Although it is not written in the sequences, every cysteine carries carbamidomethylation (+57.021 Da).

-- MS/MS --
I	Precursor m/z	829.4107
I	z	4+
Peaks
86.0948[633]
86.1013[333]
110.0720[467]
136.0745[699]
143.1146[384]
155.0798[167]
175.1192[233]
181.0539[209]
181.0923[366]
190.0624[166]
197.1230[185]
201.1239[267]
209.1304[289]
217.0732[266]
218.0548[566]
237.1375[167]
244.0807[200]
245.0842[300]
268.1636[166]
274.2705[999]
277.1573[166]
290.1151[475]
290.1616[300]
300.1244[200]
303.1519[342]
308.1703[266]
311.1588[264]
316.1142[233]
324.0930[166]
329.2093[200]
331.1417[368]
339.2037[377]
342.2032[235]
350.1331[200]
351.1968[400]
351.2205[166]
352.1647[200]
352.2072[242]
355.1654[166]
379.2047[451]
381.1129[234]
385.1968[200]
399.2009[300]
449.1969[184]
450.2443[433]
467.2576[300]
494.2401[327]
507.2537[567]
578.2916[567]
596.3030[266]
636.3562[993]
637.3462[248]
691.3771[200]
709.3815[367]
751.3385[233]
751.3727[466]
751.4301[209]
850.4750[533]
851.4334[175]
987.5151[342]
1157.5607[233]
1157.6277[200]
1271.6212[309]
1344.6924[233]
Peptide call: EPGLAGAILDEADIYCGIIADGLHVDYANIR
Certainty: toss-up, 60%
Neutral mass: 3313.614 Da
Peak annotations: imm L/I at 86.0948 | imm H at 110.0720 | imm Y at 136.0745 | y1 at 175.1192 | internal PGL at 268.1636 | internal GLH at 308.1703 | internal DEA at 316.1142 | internal CGI at 331.1417 | internal PGLA at 339.2037 | internal ILD at 342.2032 | internal DYA at 350.1331 | internal HVD at 352.1647 | b4-H2O at 379.2047 | b6-H2O at 507.2537 | b7-H2O at 578.2916 | b7 at 596.3030 | y5 at 636.3562 | b8-H2O at 691.3771 | b8 at 709.3815 | y6 at 751.3727 | y8 at 987.5151 | y10 at 1157.6277

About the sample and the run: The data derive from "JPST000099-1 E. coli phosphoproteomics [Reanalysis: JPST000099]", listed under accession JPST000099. Derived from Escherichia coli. Sample details: extract: phosphopeptide enrichment. Proteins were proteolysed with trypsin. For these measurements the instrument was TripleTOF 5600.